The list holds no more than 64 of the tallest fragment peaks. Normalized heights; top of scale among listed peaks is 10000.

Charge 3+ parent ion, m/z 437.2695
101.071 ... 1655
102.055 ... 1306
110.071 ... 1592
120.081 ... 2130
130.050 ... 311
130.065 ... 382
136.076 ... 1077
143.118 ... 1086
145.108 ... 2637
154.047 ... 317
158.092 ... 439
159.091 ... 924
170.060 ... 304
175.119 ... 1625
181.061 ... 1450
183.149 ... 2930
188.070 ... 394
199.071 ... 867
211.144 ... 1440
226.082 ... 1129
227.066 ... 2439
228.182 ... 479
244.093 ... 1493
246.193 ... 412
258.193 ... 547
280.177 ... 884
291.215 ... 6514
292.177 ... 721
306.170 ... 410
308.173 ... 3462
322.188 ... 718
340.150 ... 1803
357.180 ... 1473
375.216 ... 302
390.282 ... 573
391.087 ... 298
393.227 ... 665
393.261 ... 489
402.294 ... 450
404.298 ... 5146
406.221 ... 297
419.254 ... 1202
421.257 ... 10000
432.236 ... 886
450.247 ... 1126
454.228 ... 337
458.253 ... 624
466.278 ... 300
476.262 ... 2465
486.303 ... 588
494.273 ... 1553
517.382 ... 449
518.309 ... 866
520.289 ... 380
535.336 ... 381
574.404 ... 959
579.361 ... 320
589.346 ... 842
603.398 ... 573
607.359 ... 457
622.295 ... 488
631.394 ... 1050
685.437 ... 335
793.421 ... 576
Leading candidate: (+144.10)-FTTLEGLLK(+144.10)
Posterior probability: 99%
Not ruled out: none
Mass error: -2.3 ppm
Intensity explained: 34%
Bond coverage: 8 of 8
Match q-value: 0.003
Protein: Zinc finger protein ZPR1 (Zpr1, Q62384)
Species: Mus musculus
Neutral mass: 1308.787 Da
Residues whose order the peaks leave open: none
Fragment ions:
102.06 → imm(E)
120.08 → imm(F)
145.11 → intact tag
291.22 → y1
292.18 → b1
375.22 → b2-18
393.23 → b2
404.30 → y2
466.28 → a3
476.26 → b3-18
494.27 → b3
517.38 → y3
574.40 → y4
579.36 → a4
589.35 → b4-18
607.36 → b4
685.44 → y5-18
793.42 → b6

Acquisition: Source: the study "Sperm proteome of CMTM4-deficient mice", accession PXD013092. The sample under study is from Mus musculus. Conditions of this sample: material: sperm; itraq mix: Cmtm4 knockout and wild type. Digestion enzyme: trypsin. Acquisition instrument: Q Exactive.